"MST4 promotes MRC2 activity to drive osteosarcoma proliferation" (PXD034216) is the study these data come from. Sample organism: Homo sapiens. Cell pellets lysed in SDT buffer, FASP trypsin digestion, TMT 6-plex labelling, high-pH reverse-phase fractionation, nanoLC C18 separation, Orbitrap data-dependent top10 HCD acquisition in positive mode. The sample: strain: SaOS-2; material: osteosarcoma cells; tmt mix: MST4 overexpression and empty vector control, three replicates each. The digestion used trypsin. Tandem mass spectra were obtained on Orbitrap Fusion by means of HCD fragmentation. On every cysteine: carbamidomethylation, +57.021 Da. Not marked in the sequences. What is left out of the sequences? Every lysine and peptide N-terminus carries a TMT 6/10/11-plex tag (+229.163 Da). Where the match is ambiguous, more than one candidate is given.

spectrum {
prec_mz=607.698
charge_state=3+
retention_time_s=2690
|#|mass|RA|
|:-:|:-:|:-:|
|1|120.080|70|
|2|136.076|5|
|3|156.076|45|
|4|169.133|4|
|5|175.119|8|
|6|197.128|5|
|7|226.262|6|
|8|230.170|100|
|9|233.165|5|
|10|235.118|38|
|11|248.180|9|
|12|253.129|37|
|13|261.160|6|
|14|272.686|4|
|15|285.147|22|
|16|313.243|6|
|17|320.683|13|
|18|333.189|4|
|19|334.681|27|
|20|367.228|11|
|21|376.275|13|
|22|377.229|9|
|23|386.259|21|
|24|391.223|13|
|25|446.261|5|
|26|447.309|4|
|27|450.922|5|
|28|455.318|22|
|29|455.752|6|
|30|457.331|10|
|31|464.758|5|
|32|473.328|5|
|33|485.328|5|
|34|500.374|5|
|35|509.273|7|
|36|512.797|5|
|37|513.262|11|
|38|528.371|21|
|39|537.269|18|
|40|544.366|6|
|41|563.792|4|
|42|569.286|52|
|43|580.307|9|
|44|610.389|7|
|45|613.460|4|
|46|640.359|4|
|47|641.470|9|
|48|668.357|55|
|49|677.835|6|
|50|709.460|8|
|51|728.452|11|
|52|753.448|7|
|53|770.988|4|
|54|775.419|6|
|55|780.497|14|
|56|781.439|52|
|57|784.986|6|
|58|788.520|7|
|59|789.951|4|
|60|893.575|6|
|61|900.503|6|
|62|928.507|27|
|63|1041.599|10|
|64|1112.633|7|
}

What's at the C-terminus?
Residue: histidine (H).

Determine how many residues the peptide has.
It has 12 residues.

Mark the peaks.
156.076 -> y1 +H; 253.129 -> y2 +P; 610.389 -> y3 +K; 709.460 -> y4 +V; 780.497 -> y5 +A; 893.575 -> y6 +L; 367.228 -> b1 +H; 569.286 -> b3 +SD; 285.147 -> b3(2+); 668.357 -> b4 +V; 334.681 -> b4(2+); 781.439 -> b5 +L; 391.223 -> b5(2+); 928.507 -> b6 +F; 464.758 -> b6(2+); 1041.599 -> b7 +L; 1112.633 -> b8 +A; 784.986 -> b10(2+) +VK; 235.118 -> y2-18; 455.752 -> b6-18(2+); 640.359 -> a4; 753.448 -> a5; 233.165 -> internal LF-28; 261.160 -> internal LF; 455.318 -> internal KP; 457.331 -> internal VK; 528.371 -> internal AVK; 120.080 -> immonium F; 230.170 -> tag ion

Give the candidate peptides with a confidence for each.
- HSDVLFLAVKPH (99%)

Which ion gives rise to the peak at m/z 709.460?
Assignment for m/z 709.460: y4, i.e. the last 4 residues (VKPH), charge 1+.